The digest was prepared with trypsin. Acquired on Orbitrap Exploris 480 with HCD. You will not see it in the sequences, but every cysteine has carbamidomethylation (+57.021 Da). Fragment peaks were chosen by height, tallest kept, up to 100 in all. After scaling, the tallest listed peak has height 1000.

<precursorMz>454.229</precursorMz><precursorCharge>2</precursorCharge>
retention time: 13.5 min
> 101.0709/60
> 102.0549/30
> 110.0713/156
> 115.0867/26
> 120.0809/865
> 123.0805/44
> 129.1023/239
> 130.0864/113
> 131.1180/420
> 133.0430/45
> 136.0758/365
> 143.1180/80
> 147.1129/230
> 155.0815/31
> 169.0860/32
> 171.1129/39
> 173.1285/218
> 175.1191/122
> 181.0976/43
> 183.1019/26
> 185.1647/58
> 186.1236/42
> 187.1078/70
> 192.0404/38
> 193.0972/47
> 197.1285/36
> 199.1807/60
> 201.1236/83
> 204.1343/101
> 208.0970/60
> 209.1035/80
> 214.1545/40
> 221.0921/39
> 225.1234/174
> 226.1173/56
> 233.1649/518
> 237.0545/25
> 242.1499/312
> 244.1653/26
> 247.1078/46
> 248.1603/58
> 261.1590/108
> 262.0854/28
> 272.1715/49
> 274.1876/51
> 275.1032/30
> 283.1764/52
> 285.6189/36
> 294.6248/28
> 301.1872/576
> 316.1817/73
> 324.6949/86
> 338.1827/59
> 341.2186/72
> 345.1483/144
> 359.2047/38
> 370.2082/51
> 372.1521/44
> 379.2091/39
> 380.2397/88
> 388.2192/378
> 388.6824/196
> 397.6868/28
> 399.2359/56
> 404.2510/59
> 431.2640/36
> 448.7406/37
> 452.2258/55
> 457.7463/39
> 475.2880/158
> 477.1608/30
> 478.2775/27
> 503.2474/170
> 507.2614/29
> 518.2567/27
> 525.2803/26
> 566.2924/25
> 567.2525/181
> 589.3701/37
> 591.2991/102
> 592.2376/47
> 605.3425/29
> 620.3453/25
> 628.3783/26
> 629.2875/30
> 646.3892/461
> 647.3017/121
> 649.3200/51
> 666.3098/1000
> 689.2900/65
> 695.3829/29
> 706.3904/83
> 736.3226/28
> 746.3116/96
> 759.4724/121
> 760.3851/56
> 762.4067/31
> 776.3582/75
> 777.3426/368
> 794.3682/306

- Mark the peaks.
  666.31 (y6) | 301.19 (y3) | 388.22 (y4) | 777.34 (y7-NH3) | 136.08 (imm(Y)) | 242.15 (b2) | 794.37 (y7) | 129.10 (y1-H2O) | 147.11 (y1) | 388.68 (y7-H2O^2) | 225.12 (b2-NH3) | 503.25 (y5) | 130.09 (y1-NH3) | 204.13 (y2) | 776.36 (y7-H2O) | 187.11 (y2-NH3) | 101.07 (imm(Q)) | 283.18 (y3-H2O) | 370.21 (y4-H2O) | 186.12 (y2-H2O) | 214.15 (a2) | 397.69 (y7^2)

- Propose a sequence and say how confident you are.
  1. IQYDSPGK, very high, 99%

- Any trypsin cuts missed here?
  Missed cleavages: none.

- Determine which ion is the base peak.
  The ion y6 accounts for m/z 666.3098: the last 6 residues (YDSPGK), charge 1+.